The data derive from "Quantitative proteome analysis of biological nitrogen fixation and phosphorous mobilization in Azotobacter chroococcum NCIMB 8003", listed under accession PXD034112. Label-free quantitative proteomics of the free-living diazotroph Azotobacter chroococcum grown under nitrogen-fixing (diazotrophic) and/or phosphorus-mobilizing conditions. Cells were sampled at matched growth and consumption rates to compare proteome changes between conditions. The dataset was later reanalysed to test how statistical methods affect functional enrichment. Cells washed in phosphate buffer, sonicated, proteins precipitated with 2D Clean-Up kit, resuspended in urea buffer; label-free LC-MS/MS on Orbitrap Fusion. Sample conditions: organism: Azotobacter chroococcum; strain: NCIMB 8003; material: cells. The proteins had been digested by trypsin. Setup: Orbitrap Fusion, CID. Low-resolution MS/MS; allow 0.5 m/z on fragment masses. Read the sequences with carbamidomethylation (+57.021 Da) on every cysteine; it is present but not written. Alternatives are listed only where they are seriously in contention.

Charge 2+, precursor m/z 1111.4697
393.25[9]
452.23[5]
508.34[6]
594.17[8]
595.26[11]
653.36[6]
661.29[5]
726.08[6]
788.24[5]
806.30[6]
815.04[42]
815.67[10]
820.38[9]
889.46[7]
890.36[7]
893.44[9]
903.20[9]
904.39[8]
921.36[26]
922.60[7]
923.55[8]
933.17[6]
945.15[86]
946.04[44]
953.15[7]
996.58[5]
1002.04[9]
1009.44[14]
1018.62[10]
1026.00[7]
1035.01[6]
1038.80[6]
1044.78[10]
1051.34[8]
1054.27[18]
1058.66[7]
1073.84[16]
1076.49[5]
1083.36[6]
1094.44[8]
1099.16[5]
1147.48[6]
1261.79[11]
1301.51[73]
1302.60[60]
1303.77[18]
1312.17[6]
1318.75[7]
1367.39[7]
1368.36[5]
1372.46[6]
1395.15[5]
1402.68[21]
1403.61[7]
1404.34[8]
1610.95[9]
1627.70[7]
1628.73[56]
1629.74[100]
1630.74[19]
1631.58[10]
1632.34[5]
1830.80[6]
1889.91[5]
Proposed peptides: {"GFEPYPETPGEEYMSDSMR": 0.99}
Modified residues: none
Formula: C96H136N22O35S2
Calculated mass: 2220.8980 Da
Precursor error: +12.1 ppm
Matched intensity: 49%
Peak identities:
  393.25 y3
  508.34 y4
  595.26 y5
  889.46 y7
  1147.48 y9
  1301.51 y11
  1402.68 y12
  1628.73 y14
  815.04 y14^2
  945.15 y16^2
  1009.44 y17^2
  594.17 b5
  820.38 b7
  921.36 b8
  1627.70 b14
  893.44 a8
  1018.62 b9 or y8
  1302.60 y11 isotope
  1403.61 y12 isotope